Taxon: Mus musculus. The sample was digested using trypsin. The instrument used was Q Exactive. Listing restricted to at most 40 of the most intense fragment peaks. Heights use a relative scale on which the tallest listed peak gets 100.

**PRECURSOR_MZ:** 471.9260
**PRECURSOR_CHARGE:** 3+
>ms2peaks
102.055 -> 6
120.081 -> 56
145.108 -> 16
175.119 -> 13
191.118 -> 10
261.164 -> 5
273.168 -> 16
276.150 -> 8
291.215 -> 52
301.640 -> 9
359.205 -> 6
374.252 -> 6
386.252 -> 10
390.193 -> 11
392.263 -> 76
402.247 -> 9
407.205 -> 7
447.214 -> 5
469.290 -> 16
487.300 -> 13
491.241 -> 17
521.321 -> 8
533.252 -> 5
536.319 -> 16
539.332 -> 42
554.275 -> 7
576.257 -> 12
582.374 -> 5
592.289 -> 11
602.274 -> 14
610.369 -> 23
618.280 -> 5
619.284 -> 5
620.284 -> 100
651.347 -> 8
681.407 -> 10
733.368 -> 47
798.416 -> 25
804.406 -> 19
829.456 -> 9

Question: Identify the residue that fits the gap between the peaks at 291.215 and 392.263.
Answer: The observed gap, 101.048, agrees with the residue mass of threonine (T), 101.048.

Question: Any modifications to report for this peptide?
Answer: Yes, the following: an iTRAQ 4-plex tag on the N-terminus and an iTRAQ 4-plex tag on K10.

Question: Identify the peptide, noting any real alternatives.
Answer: (itraq4)-MNTELAAFTK(itraq4)
Match probability: 99%

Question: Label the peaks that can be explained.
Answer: 102.055 immonium E | 120.081 immonium F | 145.108 intact tag | 261.164 y3-H2O++ | 276.150 b1 | 291.215 y1 | 374.252 y2-H2O | 390.193 b2 | 392.263 y2 | 491.241 b3 | 521.321 y3-H2O | 539.332 y3 | 592.289 a4 | 602.274 b4-H2O | 610.369 y4 | 620.284 b4 | 681.407 y5 | 733.368 b5 | 804.406 b6